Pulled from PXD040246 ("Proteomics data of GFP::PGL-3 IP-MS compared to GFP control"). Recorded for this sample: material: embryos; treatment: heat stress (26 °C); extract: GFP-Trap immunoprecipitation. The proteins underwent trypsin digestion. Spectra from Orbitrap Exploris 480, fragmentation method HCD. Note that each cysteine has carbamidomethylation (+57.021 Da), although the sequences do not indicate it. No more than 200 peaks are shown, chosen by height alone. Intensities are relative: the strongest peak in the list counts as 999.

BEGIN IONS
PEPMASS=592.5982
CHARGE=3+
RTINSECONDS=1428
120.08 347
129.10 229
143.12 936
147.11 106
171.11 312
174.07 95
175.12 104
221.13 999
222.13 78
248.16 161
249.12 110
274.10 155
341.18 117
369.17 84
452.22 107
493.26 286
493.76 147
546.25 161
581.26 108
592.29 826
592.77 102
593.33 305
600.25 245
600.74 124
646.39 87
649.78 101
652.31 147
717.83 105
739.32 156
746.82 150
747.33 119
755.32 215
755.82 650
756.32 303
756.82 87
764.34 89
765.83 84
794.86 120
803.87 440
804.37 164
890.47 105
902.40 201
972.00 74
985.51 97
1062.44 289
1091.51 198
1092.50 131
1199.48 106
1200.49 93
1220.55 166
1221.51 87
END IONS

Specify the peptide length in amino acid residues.
The peptide has 14 residues.

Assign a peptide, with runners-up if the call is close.
TFQTVHCYSAENYR - 0.99

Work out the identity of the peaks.
- 175.12: y1
- 581.26: y4
- 652.31: y5
- 902.40: y7
- 1062.44: y8
- 1199.48: y9
- 600.25: y9(2+)
- 649.78: y10(2+)
- 764.34: y12(2+)
- 249.12: b2
- 755.32: y12-18(2+)
- 755.82: y12-17(2+)
- 221.13: a2
- 120.08: imm F
- 222.13: a2+i
- 756.32: y12-17(2+)+i
- 756.82: y12-17(2+)+2i
- 1200.49: y9+i

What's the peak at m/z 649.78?
The m/z 649.78 peak is y10(2+), meaning the last 10 residues (VHCYSAENYR), charge 2+.

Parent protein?
Autophagic-related protein 16.1 (atg-16.1, Q19124), residues 441 to 454.

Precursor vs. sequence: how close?
Theoretical m/z 592.5984; mass error -0.3 ppm.